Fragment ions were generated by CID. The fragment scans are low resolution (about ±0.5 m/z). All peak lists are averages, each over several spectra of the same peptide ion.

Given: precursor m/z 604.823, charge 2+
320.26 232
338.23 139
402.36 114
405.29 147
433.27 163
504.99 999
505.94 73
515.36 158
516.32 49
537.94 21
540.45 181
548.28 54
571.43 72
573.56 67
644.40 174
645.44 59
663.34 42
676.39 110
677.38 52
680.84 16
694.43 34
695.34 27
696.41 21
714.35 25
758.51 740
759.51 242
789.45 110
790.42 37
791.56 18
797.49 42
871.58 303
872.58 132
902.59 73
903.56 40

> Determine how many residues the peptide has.
The peptide is 10 residues long.

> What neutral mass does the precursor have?
Taking the proton mass 1.00728 off the m/z and then multiplying by 2 gives 1207.631 Da.

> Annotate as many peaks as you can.
320.26,b3-H2O
338.23,b3
402.36,y3
433.27,b4-H2O
504.99,y8(2+)
515.36,y4
516.32,y4+i
540.45,y9(2+)
548.28,b5-NH3
644.40,y5
645.44,y5+i
676.39,b6-H2O
694.43,b6
758.51,y6
759.51,y6+i
789.45,b7-H2O
871.58,y7
872.58,y7+i
902.59,b8-H2O

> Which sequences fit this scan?
EAHINELINR (99%)

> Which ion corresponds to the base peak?
The peak at m/z 504.99 belongs to y8(2+), i.e. the last 8 residues (HINELINR), charge 2+.

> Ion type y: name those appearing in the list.
y3, y4, y5, y6, y7, y8 and y9.